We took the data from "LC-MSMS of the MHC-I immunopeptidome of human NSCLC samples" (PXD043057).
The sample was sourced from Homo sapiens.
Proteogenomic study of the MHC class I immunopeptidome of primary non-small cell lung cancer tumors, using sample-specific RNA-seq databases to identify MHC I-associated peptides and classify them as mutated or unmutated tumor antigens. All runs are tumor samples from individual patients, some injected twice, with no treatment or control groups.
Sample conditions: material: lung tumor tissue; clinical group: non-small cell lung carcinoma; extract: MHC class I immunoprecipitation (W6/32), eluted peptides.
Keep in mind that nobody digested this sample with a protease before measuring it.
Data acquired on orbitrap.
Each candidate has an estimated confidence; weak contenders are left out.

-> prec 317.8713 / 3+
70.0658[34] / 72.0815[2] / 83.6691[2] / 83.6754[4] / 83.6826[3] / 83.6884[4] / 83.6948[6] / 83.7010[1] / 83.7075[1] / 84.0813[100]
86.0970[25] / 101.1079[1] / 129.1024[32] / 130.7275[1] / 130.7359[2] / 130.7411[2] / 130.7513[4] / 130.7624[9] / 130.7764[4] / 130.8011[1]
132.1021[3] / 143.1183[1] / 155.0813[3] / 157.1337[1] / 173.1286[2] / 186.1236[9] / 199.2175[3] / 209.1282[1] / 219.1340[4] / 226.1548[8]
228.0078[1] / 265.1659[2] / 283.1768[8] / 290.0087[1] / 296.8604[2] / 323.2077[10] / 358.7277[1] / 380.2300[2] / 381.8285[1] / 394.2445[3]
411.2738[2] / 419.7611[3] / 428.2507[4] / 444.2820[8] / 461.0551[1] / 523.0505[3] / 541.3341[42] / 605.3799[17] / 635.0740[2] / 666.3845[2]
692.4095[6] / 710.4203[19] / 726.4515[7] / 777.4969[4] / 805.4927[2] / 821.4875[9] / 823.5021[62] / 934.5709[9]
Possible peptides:
1. KPGKVPGVGL [very high]
Formula: C44H78N12O11 | Monoisotopic mass: 950.5913 Da | Mass error: +0.8 ppm | Bonds covered: 5 of 9 | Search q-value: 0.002 | Taxon: Homo sapiens | Observed mass: 950.592 Da
Annotated peaks: {"immonium P": 70.0658, "immonium V": 72.0815, "immonium K-NH3": 84.0813, "immonium L/I": 86.0970, "a1": 101.1079, "y1": 132.1021, "b2-NH3": 209.1282, "b2": 226.1548, "b3-H2O": 265.1659, "b3": 283.1768, "b4-NH3": 394.2445, "b4": 411.2738, "y6": 541.3341, "y8": 726.4515, "y9": 823.5021}